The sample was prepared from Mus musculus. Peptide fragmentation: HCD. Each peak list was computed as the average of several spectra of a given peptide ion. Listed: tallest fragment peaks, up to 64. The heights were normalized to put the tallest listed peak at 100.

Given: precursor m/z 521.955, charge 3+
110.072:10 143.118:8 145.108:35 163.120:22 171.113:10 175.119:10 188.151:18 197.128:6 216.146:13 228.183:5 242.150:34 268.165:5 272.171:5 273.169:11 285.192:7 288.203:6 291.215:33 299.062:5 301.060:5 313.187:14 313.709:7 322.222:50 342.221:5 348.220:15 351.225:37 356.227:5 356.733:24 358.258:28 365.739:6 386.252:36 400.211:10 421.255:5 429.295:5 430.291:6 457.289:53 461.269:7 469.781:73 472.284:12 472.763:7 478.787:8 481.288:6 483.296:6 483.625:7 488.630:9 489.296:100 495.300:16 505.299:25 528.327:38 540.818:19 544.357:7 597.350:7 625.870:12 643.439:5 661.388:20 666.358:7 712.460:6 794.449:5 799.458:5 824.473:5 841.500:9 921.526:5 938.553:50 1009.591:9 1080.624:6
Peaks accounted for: [(291.215, "y1"), (643.439, "y4"), (322.222, "y4²⁺"), (216.146, "b1"), (273.169, "b2"), (386.252, "b3"), (457.289, "b4"), (528.327, "b5"), (430.291, "y2-NH3"), (313.709, "y4-NH3²⁺"), (712.460, "y5-H3PO4"), (356.733, "y5-H3PO4²⁺"), (841.500, "y6-H3PO4"), (421.255, "y6-H3PO4²⁺"), (938.553, "y7-H3PO4"), (469.781, "y7-H3PO4²⁺"), (1009.591, "y8-H3PO4"), (505.299, "y8-H3PO4²⁺"), (1080.624, "y9-H3PO4"), (540.818, "y9-H3PO4²⁺"), (625.870, "y11-H3PO4²⁺"), (188.151, "a1"), (358.258, "a3"), (429.295, "a4"), (489.296, "p-H3PO4³⁺"), (143.118, "internal GL-CO"), (171.113, "internal GL"), (197.128, "internal PV"), (242.150, "internal GLA"), (313.187, "internal GLAA"), (145.108, "cleaved tag")]
Leading candidate: [+144.1021]-AGLAAPES[+79.9663]PVRK[+144.1021] (prob. 0.99)
Mods: an iTRAQ 4-plex tag on the N-terminus, phosphorylation on S8 and an iTRAQ 4-plex tag on K12; Chemical formula: C60[13C]6H115N18[15N]2O21P; Matched intensity: 71%; Backbone bonds with an ion: 7 of 11; From protein: Microtubule-associated serine/threonine-protein kinase 4 (Mast4, Q811L6); Protein positions: 1769-1780; Order not fixed by the main ion series: P6-S8, P9-R11